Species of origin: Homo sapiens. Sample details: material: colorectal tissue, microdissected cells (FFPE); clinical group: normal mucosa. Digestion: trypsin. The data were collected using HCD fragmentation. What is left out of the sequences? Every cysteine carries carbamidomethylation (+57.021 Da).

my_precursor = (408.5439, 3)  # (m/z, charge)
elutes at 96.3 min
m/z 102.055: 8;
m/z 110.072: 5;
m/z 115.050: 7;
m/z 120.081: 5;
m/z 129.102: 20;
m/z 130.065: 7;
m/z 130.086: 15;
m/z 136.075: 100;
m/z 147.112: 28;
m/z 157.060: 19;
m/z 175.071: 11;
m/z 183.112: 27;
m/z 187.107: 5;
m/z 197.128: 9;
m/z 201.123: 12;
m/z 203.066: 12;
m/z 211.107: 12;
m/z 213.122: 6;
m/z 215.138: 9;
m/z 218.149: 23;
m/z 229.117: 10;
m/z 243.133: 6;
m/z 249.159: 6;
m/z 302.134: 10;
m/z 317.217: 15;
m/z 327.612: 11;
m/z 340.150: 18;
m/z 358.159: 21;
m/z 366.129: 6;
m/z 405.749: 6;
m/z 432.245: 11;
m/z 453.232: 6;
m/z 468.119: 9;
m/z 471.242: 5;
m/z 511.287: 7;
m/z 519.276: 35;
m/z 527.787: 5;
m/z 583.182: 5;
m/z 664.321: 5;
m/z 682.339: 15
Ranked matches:
#1 EVEIAYSDVAK (almost certain, 99%)
PTMs: none
Formula: C54H86N12O20
Calculated monoisotopic mass: 1222.6081 Da
Matched intensity: 74%
Taxon: Homo sapiens
Measured neutral mass: 1222.610 Da
Order not fixed by the main ion series: E1-V2
Fragment matches: 102.055 [a1], 129.102 [y1-H2O], 130.086 [y1-NH3], 136.075 [imm Y], 147.112 [y1], 175.071 [internal SD-CO], 201.123 [a2], 203.066 [internal SD], 211.107 [b2-H2O], 215.138 [internal EI-CO], 218.149 [y2], 229.117 [b2], 243.133 [internal EI], 302.134 [internal SDV], 317.217 [y3], 340.150 [b3-H2O], 358.159 [b3], 366.129 [internal YSD], 432.245 [y4], 453.232 [b4-H2O], 471.242 [b4], 519.276 [y5], 682.339 [y6]